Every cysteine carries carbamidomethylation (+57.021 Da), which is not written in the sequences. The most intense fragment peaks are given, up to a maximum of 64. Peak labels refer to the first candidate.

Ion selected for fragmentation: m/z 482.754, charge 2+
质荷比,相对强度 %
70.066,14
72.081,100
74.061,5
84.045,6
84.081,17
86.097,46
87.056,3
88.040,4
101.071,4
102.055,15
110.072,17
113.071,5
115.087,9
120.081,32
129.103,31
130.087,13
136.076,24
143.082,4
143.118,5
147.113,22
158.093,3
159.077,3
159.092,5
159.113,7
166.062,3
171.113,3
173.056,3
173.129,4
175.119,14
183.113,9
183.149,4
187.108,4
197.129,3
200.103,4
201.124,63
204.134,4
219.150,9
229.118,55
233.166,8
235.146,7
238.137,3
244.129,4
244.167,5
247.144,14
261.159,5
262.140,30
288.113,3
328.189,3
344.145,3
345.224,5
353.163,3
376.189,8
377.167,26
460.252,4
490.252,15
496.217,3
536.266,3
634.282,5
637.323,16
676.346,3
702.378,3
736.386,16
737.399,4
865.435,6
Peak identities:
y1	147.113
y2	262.140
y3	377.167
y4	490.252
y5	637.323
y6	736.386
y7	865.435
b2	229.118
b3	328.189
y1-18	129.103
y1-17	130.087
y2-18	244.129
a2	201.124
VF-28 internal	219.150
FI-28 internal	233.166
VF internal	247.144
FI internal	261.159
IDD internal	344.145
EVF internal	376.189
immonium V	72.081
immonium E-18	84.045
immonium K-17	84.081
immonium L/I	86.097
immonium D	88.040
immonium E	102.055
immonium F	120.081
First choice: VEVFIDDK
Confidence: firm
PTMs: none | Cleavages seen: 7 of 7 | From protein: NADH-ubiquinone oxidoreductase 75 kDa subunit, mitochondrial (nuo-5, Q9N4Y8) | Position in protein: 32-39 | Species: Caenorhabditis elegans

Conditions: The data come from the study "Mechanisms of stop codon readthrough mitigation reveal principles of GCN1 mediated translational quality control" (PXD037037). Organisms in this study: Caenorhabditis elegans and Homo sapiens. Cleavage enzyme: trypsin. Acquisition: HCD on Q Exactive HF.